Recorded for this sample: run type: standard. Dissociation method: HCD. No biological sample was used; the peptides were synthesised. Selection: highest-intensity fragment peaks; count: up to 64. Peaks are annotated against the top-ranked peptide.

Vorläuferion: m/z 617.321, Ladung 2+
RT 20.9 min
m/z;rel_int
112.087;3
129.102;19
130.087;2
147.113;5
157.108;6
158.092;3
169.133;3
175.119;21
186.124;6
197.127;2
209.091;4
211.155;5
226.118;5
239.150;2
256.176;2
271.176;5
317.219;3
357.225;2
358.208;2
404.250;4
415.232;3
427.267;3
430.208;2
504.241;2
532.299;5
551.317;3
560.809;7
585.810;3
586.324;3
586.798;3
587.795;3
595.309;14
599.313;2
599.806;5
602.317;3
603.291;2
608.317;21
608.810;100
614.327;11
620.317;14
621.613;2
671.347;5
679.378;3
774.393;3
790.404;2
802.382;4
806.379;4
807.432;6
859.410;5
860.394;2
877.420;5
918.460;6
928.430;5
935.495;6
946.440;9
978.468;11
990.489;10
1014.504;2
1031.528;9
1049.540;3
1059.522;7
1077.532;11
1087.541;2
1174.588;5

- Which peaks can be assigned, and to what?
  175.119 y1 | 620.317 y6 | 806.379 y8 | 877.420 y9 | 978.468 y10 | 1077.532 y11 | 256.176 b2 | 357.225 b3 | 614.327 b6 | 671.347 b7 | 802.382 b8 | 859.410 b9 | 430.208 b9++ | 946.440 b10 | 1059.522 b11 | 157.108 y1-H2O | 158.092 y1-NH3 | 271.176 y2-NH3 | 358.208 y3-NH3 | 415.232 y4-NH3 | 603.291 y6-NH3 | 860.394 y9-NH3 | 239.150 b2-NH3 | 928.430 b10-H2O | 774.393 a8 | 1031.528 a11 | 608.317 prec-H2O++ | 608.810 prec-NH3++ | 112.087 immonium R-NH3

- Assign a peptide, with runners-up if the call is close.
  {"RVTAGEGMGSLR": "confident, 99%"}

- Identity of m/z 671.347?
  The ion observed at m/z 671.347 is b7. It represents the first 7 residues (RVTAGEG), charge 1+.

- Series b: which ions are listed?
  b2, b3, b6, b7, b8, b9, b10 and b11.